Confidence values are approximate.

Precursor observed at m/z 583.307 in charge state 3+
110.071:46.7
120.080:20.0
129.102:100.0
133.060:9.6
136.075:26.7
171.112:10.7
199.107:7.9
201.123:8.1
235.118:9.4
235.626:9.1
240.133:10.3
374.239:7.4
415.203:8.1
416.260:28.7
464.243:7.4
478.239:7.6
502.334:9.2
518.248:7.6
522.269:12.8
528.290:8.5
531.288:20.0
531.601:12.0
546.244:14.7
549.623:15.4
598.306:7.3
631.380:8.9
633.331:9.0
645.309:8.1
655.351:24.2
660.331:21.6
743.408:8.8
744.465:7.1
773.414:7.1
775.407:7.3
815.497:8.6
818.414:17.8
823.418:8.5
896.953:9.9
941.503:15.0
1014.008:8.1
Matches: {"TPDAMKAAM[+15.9949]ALEKKLN": "45%", "TPDAM[+15.9949]KAAMALEKKLN": "40%"}
Protein's organism: Homo sapiens; Observed mass: 1746.899 Da
Fragment ions (top candidate):
549.623 → y15+++
171.112 → a2+
133.060 → y1+
502.334 → y4+
631.380 → y5+
743.408 → y14-CH4SO++
815.497 → y7+
199.107 → b2+
374.239 → y3+
775.407 → y14++
744.465 → y6+

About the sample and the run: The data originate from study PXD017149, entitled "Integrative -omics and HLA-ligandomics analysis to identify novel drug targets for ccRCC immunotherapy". The biological material was derived from Homo sapiens. Conditions of this sample: material: tumor tissue; clinical group: clear cell renal cell carcinoma; extract: HLA class II peptides (Tü39 and L243 immunoprecipitation). No protease step here; the peptides were measured undigested. The peptide ions were fragmented by HCD; the mass spectrometer was LTQ Orbitrap.